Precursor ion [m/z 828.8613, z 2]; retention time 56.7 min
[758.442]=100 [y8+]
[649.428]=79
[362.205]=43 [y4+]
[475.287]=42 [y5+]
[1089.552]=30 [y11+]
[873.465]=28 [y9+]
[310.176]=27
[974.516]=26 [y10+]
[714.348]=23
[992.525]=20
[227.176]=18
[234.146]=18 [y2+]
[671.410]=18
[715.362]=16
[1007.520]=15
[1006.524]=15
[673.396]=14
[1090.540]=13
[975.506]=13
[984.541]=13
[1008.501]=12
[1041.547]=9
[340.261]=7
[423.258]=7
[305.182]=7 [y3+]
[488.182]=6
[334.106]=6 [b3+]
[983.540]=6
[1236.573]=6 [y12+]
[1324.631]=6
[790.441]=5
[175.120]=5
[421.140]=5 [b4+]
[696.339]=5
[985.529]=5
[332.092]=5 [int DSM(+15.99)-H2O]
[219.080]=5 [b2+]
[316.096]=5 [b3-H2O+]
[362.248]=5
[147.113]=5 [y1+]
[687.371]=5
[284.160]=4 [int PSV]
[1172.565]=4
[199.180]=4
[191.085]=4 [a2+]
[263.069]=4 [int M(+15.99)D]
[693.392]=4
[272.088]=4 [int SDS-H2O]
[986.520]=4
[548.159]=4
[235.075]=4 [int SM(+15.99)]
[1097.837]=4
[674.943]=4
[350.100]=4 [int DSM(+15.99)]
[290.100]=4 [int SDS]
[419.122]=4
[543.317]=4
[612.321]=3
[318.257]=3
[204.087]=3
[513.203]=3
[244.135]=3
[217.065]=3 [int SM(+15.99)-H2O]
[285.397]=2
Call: MSDSM(+15.99)DTDPSVLGASK
ID confidence: fairly high
Other possibilities: none
Modified residues: oxidation on M5 | Chemical formula: C65H109N17O29S2 | Monoisotopic mass: 1655.7019 Da | Bond coverage: 12 of 15 | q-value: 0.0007 | Source protein: Ras-related protein Rab-3B (Rab3b, Q63941) | Residues: 187-202 | Taxon: Rattus norvegicus | Stretches of unproven order: M1-S2, P9-V11

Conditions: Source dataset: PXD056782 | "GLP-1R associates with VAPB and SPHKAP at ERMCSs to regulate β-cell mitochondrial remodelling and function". Organism: Rattus norvegicus. The sample: material: beta cell line (insulinoma cells); extract: anti-FLAG co-immunoprecipitate, on-bead tryptic digest. Proteolysis was carried out with trypsin. Data were collected with HCD fragmentation on Q Exactive.